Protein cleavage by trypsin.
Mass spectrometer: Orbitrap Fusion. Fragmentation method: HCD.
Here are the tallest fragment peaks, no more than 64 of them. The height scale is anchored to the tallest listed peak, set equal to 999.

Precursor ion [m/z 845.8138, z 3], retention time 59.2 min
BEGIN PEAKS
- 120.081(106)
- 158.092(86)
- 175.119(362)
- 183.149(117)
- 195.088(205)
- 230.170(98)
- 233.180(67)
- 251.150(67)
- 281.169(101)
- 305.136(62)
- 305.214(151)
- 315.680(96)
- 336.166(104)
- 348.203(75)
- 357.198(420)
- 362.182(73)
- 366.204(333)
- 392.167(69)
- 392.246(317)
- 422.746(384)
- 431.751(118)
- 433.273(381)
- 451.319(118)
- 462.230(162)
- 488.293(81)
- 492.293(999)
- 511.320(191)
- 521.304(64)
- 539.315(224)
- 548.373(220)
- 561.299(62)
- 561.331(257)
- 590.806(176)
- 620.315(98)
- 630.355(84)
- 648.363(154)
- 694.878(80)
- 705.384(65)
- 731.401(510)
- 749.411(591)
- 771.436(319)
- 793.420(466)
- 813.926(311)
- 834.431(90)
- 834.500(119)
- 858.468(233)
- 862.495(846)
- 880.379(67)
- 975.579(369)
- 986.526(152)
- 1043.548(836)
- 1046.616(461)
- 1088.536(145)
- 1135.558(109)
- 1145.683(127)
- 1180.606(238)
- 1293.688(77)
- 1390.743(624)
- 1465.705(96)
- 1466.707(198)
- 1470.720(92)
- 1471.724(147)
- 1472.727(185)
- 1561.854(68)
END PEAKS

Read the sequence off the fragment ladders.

The precursor is at m/z 845.8138, its charge is 3+, and its neutral mass is 2534.420 Da.

In the y series, reading runs from the C-terminus and begins at water plus a proton (19.018):
y1 175.119: +156.101 = R
y ion 462.230: +287.111 = possibly T + W
y ion 561.299: +99.069 = V
y ion 771.436: +210.137 = possibly L/I + P
y ion 858.468: +87.032 = S
y ion 986.526: +128.058 = Q
y ion 1043.548: +57.022 = G
y ion 1180.606: +137.058 = H
y ion 1293.688: +113.082 = L/I
y ion 1390.743: +97.055 = P
Between the last y ion and the whole peptide (MH+): 1144.68 = residues left unassigned

b ladder, read from the N-terminal end, beginning with a proton (1.007):
b1 433.273: +432.266 = Q with the terminal +304.21
b2 561.331: +128.058 = Q
b3 648.363: +87.032 = S
b4 749.411: +101.048 = T
b5 862.495: +113.084 = L/I
b6 975.579: +113.084 = L/I
b7 1046.616: +71.037 = A
b8 1145.683: +99.067 = V

Together the steps give [+304.2071]-QQSTLLAVPLHGQS<210.137>V<287.111>R, with each open stretch written as its mass. L is written for L/I.

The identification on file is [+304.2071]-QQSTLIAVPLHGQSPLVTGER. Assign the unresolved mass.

210.137 = PL (calculated 210.137)
287.111 = TGE (calculated 287.112)
Whole peptide: calculated 2534.414 Da, measured 2534.420.

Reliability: very high, 99%
Identified fragments:
175.119 → y1+
462.230 → y4+
561.299 → y5+
771.436 → y7+
858.468 → y8+
986.526 → y9+
1043.548 → y10+
1180.606 → y11+
590.806 → y11++
1293.688 → y12+
1390.743 → y13+
433.273 → b1+
561.331 → b2+
648.363 → b3+
749.411 → b4+
862.495 → b5+
975.579 → b6+
1046.616 → b7+
1145.683 → b8+
158.092 → y1-NH3+
630.355 → b3-H2O+
731.401 → b4-H2O+
834.500 → a5+
195.088 → int HG
251.150 → int LH
348.203 → int PLH
620.315 → int PLHGQS
305.214 → intact tag